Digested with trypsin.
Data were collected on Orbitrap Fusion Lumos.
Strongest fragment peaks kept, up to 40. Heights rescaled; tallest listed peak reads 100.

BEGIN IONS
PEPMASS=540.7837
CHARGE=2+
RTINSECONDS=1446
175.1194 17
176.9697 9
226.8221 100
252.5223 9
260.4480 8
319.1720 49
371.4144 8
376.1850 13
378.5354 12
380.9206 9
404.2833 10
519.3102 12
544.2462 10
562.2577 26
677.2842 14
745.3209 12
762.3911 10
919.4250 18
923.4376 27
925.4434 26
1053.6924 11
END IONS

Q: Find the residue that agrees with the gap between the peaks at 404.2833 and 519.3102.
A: The observed gap, 115.0269, agrees with the residue mass of asparagine (N) with deamidation, 115.0269.

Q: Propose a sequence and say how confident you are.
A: (tmtpro)-VN(deam)QDGSR, probability 98%

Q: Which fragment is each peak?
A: {"y1": 175.1194, "y3": 319.1720, "b1": 404.2833, "b2": 519.3102, "y5-H2O": 544.2462, "y5": 562.2577, "y6": 677.2842, "b4": 762.3911}

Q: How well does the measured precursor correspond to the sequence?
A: theoretical_mz=540.7839; error=-0.3 ppm.

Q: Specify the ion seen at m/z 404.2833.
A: The peak at m/z 404.2833 is b1: the first residue (V), charge 1+.